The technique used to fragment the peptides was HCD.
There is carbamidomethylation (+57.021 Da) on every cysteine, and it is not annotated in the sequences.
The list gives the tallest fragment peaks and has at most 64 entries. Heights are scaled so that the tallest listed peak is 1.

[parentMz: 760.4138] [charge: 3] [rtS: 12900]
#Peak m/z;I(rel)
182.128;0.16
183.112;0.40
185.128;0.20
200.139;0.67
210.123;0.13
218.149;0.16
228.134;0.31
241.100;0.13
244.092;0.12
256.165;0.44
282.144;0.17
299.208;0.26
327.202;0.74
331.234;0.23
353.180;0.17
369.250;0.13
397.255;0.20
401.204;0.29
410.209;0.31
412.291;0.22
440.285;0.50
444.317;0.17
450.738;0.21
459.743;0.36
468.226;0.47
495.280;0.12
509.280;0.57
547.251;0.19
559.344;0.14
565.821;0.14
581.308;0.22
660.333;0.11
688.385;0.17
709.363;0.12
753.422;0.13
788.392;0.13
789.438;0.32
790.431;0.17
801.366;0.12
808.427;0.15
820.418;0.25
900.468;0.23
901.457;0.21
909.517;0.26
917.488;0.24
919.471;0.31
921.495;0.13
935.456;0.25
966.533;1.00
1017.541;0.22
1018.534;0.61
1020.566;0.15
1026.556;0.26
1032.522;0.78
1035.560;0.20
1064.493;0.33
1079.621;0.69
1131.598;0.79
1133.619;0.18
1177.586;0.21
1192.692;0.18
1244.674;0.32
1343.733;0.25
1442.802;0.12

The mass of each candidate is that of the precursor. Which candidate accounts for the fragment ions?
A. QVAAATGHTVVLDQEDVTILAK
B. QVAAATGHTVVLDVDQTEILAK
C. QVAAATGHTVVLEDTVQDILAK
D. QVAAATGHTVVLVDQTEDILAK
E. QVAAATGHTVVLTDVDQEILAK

D. Counting the matched b and y ions gives 10 for A, 11 for B, 11 for C, 15 for D and 10 for E.

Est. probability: 0.99
Fragment assignments:
  200.139 a2
  210.123 b2-H2O
  218.149 y2
  228.134 b2
  244.092 internal-DQ
  282.144 b3-NH3
  331.234 y3
  353.180 b4-NH3
  410.209 b9-H2O²⁺
  444.317 y4
  450.738 y8-NH3²⁺
  459.743 b10-H2O²⁺
  509.280 b11-H2O²⁺
  559.344 y5
  565.821 b12-H2O²⁺
  581.308 b7-H2O
  688.385 y6
  789.438 y7
  900.468 y8-NH3
  917.488 y8
  919.471 b10-NH3
  1017.541 b11-H2O
  1018.534 b11-NH3
  1026.556 y20²⁺
  1032.522 y9
  1035.560 b11
  1131.598 y10
  1244.674 y11
  1343.733 y12
  1442.802 y13
Another precursor seems to contribute: LAAAILGGVDQIHIK, 2+, precursor 759.96. Ions: b2 185.128, b3 256.165, b4 327.202, y3 397.255, b5 440.285, y6 753.422, y8 909.517, y9 966.533, y10 1079.621